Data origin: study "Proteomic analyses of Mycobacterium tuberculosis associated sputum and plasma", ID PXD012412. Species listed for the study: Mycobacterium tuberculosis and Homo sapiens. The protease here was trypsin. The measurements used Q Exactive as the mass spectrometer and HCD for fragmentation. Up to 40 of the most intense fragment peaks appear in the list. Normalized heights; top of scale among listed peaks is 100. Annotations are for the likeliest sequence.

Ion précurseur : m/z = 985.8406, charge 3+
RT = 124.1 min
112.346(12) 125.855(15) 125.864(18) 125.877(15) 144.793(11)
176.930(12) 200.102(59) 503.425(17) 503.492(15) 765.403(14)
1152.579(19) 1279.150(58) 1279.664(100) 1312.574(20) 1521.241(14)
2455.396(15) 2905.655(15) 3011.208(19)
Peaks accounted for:
| m/z | ion |
|---|---|
| 765.403 | y6 |
| 1152.579 | y20²⁺ |
| 1279.150 | y23²⁺ |
| 200.102 | b2 |
Possible sequences: {"AQAQPGVPLRELGQVVECSLDFGLVC[+71.0371]R": "35%"}